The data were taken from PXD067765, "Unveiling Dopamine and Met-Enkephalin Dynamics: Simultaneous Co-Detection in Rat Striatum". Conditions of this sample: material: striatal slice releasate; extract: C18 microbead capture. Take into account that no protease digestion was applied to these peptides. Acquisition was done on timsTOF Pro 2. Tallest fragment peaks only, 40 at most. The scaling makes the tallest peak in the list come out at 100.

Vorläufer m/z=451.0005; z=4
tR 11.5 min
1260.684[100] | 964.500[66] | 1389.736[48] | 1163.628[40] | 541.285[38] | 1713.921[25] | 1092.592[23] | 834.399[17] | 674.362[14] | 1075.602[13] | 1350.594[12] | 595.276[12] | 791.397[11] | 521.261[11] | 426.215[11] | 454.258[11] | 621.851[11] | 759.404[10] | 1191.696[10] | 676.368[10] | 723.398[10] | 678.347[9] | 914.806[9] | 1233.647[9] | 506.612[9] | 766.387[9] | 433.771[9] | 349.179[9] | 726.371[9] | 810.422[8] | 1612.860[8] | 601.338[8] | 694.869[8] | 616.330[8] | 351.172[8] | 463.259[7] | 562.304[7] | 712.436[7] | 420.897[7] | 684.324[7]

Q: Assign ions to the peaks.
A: 349.179 y3 | 420.897 y12^3+ | 426.215 y8^2+ | 454.258 PVKE internal | 506.612 y14^3+ | 521.261 y5 | 541.285 b5 | 621.851 y12-H2O^2+ | 676.368 b13^2+ | 759.404 y14^2+ | 834.399 y8-NH3 | 964.500 y9 | 1075.602 y10-NH3 | 1092.592 y10 | 1163.628 y11 | 1260.684 y12 | 1389.736 y13 | 1713.921 y16

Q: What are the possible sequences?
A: SPVKEPAKISSRATSSR
Estimated confidence: 99%

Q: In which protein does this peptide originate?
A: Synaptopodin (Synpo, Q9Z327), residues 807 to 823.

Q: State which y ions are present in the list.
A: y3, y5, y8, y9, y10, y11, y12, y13, y14 and y16.